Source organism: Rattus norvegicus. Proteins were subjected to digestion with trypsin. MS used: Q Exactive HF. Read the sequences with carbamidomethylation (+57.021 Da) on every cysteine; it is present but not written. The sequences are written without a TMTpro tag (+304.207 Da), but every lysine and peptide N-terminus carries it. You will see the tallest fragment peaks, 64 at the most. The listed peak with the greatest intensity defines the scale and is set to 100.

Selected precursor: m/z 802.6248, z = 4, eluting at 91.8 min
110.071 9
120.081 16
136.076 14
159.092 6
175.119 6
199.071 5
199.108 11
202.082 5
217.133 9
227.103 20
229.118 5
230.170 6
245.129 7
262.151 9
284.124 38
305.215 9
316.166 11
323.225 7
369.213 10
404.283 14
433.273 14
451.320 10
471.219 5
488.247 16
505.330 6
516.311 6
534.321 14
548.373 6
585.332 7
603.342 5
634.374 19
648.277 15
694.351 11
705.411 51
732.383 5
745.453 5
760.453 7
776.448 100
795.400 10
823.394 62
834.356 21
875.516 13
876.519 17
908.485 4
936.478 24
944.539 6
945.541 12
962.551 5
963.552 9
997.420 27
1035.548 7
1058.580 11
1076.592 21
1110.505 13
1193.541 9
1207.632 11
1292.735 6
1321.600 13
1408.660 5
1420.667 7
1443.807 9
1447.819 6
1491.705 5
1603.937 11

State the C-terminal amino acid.
Arginine, symbol R.

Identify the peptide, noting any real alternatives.
QTCEIVEEDPFAVQM[Oxidation]IYWCPESR - high, 99%

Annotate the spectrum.
y1 at 175.119, y2 at 262.151, y4 at 488.247, y5 at 648.277, y6 at 834.356, y7 at 997.420, y8 at 1110.505, b1 at 433.273, b2 at 534.321, b3 at 694.351, b4 at 823.394, b5 at 936.478, b6 at 1035.548, b9 at 1408.660, y4-NH3 at 471.219, y9-CH4SO at 1193.541, y10-CH4SO at 1321.600, y11-CH4SO at 1420.667, y12-CH4SO at 1491.705, b2-H2O at 516.311, a4 at 795.400, a5 at 908.485, PFA internal at 316.166, F immonium at 120.081, Y immonium at 136.076, W immonium at 159.092, intact tag at 305.215

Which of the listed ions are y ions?
y1, y2, y4, y5, y6, y7 and y8.

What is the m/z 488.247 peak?
What appears at m/z 488.247 is y4, namely the last 4 residues (PESR), charge 1+.